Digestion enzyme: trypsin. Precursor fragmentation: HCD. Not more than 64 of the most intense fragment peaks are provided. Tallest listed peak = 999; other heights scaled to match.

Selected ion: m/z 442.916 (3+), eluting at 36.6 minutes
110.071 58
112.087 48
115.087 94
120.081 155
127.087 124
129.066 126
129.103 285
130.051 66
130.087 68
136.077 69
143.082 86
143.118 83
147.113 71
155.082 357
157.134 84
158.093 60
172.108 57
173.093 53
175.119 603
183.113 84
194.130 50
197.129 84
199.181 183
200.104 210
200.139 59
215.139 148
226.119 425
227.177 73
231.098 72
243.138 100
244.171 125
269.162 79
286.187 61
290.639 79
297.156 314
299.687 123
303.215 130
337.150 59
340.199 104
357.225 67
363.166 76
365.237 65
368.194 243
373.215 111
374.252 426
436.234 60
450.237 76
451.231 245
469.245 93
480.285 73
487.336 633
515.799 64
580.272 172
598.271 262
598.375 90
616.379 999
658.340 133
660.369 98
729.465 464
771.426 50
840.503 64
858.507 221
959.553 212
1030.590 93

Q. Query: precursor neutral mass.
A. 1325.726 Da, obtained as 3 × (m/z − 1.00728).

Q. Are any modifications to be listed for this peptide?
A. The answer is no.

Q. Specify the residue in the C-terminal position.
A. R, arginine.

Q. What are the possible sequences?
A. PGAAATEIELAKR
Match probability: 0.99

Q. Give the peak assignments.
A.
  112.087 Imm-R-NH3
  115.087 int. AA-CO
  127.087 a2
  129.066 int. GA
  143.082 int. AA
  155.082 b2
  158.093 y1-NH3
  173.093 int. AT
  175.119 y1
  200.104 int. GAA
  200.139 int. AK
  226.119 b3
  231.098 int. TE
  244.171 y4++
  269.162 a4
  286.187 y2-NH3
  297.156 b4
  299.687 y5-H2O++
  303.215 y2
  340.199 a5
  357.225 y3-NH3
  365.237 y6++
  368.194 b5
  374.252 y3
  451.231 b6-H2O
  469.245 b6
  480.285 y8++
  487.336 y4
  515.799 y9++
  580.272 b7-H2O
  598.375 y5-H2O
  616.379 y5
  729.465 y6
  840.503 y7-H2O
  858.507 y7
  959.553 y8
  1030.590 y9